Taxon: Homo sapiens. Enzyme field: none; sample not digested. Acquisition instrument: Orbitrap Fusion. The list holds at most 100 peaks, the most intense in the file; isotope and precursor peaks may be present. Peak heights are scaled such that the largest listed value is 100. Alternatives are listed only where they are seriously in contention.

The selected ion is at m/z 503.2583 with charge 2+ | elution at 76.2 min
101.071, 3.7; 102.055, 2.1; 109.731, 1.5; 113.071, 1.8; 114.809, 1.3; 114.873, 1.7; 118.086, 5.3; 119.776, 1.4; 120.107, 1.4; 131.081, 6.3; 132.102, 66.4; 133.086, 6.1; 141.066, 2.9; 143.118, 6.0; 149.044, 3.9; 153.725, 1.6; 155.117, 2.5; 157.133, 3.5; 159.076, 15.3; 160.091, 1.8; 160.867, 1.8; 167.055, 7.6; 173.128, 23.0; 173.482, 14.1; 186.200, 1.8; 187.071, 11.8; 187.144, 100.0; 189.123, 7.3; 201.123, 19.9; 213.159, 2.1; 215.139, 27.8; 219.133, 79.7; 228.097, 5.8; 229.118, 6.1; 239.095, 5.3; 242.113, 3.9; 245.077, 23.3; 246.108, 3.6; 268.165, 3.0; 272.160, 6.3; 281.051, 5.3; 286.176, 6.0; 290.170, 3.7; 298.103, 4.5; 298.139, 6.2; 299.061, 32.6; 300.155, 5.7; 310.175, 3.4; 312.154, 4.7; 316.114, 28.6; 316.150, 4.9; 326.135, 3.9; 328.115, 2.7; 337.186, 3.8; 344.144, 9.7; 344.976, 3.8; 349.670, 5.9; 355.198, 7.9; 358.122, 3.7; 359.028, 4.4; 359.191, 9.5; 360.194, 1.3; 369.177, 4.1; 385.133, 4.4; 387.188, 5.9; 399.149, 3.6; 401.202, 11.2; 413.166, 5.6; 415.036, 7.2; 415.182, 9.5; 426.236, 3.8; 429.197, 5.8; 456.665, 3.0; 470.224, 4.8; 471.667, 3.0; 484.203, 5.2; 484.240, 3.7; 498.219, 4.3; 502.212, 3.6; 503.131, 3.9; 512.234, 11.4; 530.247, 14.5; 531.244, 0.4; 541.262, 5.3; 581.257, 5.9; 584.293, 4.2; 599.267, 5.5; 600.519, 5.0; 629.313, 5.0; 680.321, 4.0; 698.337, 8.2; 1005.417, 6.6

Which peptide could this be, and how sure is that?
TLADEVSASL
Certainty: 99%

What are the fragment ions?
187.144 a2
219.133 y2
132.102 y1
316.114 int ADE
215.139 b2
245.077 int DE
201.123 y2-H2O
159.076 int SA
530.247 b5
187.071 int AD
512.234 b5-H2O
401.202 b4
344.144 int DEV
359.191 y4-H2O
415.182 int ADEV
698.337 b7-H2O
272.160 y3-H2O
131.081 int SA-CO
298.139 int EVS-H2O
229.118 int EV
286.176 b3
387.188 int EVSA
429.197 int LADE
228.097 int SAS-H2O
300.155 int LAD
629.313 b6
316.150 int EVS
298.103 int ADE-H2O
326.135 int DEV-H2O
290.170 y3
246.108 int SAS
268.165 b3-H2O
141.066 int SA-H2O
102.055 imm. E
360.194 y4-H2O iso1

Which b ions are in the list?
b2, b3, b4, b5 and b6.

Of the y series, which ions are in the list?
y1, y2 and y3.

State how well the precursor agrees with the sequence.
The m/z should be 503.2586 in theory, so the error is -0.6 ppm.

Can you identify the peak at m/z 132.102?
The ion at m/z 132.102 is y1, corresponding to the last residue (L), charge 1+.